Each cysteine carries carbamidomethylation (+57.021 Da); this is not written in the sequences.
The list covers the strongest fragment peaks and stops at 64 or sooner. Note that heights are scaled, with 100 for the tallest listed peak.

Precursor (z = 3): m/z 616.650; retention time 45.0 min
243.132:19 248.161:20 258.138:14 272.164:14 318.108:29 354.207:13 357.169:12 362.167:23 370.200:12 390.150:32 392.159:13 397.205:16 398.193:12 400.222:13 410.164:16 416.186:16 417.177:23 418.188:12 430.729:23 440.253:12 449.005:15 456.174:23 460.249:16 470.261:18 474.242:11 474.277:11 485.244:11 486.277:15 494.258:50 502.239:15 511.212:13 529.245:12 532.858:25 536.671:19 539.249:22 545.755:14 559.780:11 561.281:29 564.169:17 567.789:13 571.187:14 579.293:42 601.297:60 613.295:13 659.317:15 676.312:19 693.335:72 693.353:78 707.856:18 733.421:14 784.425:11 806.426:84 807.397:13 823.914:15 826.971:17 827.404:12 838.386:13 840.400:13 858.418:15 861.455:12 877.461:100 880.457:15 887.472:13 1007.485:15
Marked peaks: 248.16 = y2; 417.18 = int MGEV; 430.73 = y8-NH3 2+; 470.26 = int VIEQ; 494.26 = y9-H2O 2+; 502.24 = b5; 561.28 = y5-H2O; 567.79 = y10 2+; 579.29 = y5; 601.30 = b6; 676.31 = y6-NH3; 693.34 = y6; 806.43 = y7; 823.91 = y15-NH3 2+; 877.46 = y8; 880.46 = y16-NH3 2+
Assignment: ALMGEVIEQALNETTTK 99%
Modifications: none | Elemental formula: C78H134N20O29S | Theoretical neutral mass: 1846.9346 Da | Bond coverage: 8 of 16 | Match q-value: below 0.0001 | Taxon: Caulobacter vibrioides | Observed mass: 1846.928 Da | Order not fixed by the main ion series: A1-E5, E8-Q9, E13-T15, T16-K17

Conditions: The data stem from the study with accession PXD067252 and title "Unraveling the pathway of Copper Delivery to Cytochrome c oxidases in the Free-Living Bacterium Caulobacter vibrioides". Species sampled: Caulobacter vibrioides NA1000. The sample: strain: NA1000; material: whole cells. Proteolysis: trypsin. Data acquired on timsTOF Pro.